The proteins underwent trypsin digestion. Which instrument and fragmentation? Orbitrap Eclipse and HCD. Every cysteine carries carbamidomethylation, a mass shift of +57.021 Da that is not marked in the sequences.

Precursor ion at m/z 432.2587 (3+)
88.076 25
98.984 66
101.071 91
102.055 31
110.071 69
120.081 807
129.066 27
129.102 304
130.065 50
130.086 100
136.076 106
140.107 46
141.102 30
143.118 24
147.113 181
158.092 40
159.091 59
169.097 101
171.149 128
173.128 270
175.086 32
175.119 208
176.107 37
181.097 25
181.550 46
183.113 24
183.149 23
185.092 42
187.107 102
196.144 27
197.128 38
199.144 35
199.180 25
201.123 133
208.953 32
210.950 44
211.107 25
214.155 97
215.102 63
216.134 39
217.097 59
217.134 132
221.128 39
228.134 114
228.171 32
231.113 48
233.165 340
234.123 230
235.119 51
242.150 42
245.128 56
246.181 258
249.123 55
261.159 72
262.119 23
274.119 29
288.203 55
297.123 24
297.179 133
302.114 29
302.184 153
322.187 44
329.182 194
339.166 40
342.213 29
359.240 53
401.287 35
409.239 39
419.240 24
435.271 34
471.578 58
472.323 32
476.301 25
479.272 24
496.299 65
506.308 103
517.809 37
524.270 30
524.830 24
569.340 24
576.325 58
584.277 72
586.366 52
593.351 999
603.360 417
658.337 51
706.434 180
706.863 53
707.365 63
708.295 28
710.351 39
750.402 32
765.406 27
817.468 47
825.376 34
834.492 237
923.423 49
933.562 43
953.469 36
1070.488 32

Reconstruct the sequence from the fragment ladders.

Charge 3+ and m/z 432.2587 put the neutral mass of the precursor at 1293.754 Da.

For the y series, read from the C-terminus and start from water plus a proton (19.018):
y1 175.119: +156.101 = R
y? 359.240: +184.121 = a mass that would fit A + L/I
y? 496.299: +137.059 = H
y? 593.351: +97.052 = P
y? 706.434: +113.083 = L/I
y? 834.492: +128.058 = Q
y? 933.562: +99.070 = V
Final y -> MH+: 361.20 = a gap of unknown composition

So far the sequence reads (361.20 Da)VQLPH(184.121 Da)R, with masses in place of the unread parts. L = Leu or Ile.

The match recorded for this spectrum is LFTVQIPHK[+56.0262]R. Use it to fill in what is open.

Gap 361.20 -> LFT (361.200)
Gap 184.121 -> K[+56.0262] (184.121)
Its calculated mass is 1293.756 Da, and the precursor gives 1293.754.

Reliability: fairly confident, 90%
Annotated peaks:
- 593.351: y4
- 120.081: imm. F
- 233.165: a2
- 834.492: y6
- 175.119: y1
- 329.182: internal TVQ
- 706.434: y5
- 297.179: y4++
- 101.071: imm. Q
- 261.159: b2
- 110.071: imm. H
- 496.299: y3
- 576.325: y4-NH3
- 359.240: y2
- 817.468: y6-NH3
- 933.562: y7
- 158.092: y1-NH3
- 409.239: y6-NH3++
- 517.809: y8++
- 342.213: y2-NH3
- 479.272: y3-NH3
- 419.240: internal PHK[+56.0262]